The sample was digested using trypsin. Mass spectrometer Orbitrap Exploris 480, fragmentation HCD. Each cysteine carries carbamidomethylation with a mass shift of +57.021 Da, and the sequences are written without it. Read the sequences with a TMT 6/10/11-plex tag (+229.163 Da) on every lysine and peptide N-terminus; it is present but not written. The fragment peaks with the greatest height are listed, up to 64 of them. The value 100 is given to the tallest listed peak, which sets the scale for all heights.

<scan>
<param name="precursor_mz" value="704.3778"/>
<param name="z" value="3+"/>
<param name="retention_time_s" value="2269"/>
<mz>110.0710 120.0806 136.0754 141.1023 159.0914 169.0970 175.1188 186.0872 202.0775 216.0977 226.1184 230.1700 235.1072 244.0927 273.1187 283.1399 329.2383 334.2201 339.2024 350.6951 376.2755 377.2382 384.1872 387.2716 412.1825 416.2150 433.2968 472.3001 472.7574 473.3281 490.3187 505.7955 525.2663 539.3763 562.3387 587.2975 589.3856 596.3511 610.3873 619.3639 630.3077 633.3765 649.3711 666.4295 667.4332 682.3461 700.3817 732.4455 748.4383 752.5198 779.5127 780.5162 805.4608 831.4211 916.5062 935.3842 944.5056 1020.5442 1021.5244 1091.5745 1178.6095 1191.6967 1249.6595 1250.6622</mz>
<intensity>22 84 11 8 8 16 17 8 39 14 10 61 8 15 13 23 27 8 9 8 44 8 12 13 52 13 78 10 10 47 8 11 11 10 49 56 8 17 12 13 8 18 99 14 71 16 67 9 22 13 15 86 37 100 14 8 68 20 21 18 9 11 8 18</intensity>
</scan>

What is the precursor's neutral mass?
The m/z less the proton mass (1.00728), all multiplied by 3, is 2110.112 Da.

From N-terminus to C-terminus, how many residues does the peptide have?
Length: 16 residues.

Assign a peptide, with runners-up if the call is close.
1. AGNDIMLFSQGVSEGK | 99%

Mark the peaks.
- Imm-F, 120.0806
- QG internal, 186.0872
- SQ internal, 216.0977
- cleaved tag, 230.1700
- FS internal, 235.1072
- SQG internal, 273.1187
- y1, 376.2755
- y2, 433.2968
- y3, 562.3387
- b4, 587.2975
- y4, 649.3711
- b5, 700.3817
- y5, 748.4383
- y6, 805.4608
- b6, 831.4211
- a7, 916.5062
- b7, 944.5056
- y8, 1020.5442
- b8, 1091.5745
- b9, 1178.6095

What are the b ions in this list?
b4, b5, b6, b7, b8 and b9.